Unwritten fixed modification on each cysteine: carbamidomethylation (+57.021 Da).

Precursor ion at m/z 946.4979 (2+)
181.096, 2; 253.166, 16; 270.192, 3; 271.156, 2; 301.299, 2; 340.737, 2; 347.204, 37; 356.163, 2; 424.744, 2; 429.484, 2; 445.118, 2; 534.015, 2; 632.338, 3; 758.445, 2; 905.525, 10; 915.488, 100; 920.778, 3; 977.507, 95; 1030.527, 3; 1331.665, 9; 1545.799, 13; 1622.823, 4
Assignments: 347.204 y3 +ATR; 632.338 y6 +LGD; 915.488 y9 +PSV; 1030.527 y10 +D; 1331.665 y13 +SLT; 1622.823 y15 +YQ; 270.192 b2 +IR; 977.507 b8; 1545.799 b14; 253.166 b2-NH3
Proposed peptide: IRYQSLTDPSVLGDATR - 90%
Molecular formula: C81H134N24O28
Mass error: +0.7 ppm
Protein: Heat shock protein 83-1 (LMXM_32_0312, E9B3L2)
Protein positions: 44-60
Taxon: Leishmania mexicana
Measured neutral mass: 1890.981 Da
Order taken from the database: I1-R2, Y3-Q4, S5-T7, P9-V11, L12-D14, A15-R17

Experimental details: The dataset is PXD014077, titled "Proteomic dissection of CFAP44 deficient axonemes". Species sampled: Leishmania mexicana MHOM/GT/2001/U1103. Recorded for this sample: strain: MHOM/GT/2001/U1103 Cas9 T7; material: flagellar skeletons (axonemes) of promastigotes; genotype: parental (Cas9 T7); extract: detergent- and salt-insoluble flagellar skeleton fraction. The proteins had been digested by trypsin. Acquisition: HCD on Q Exactive.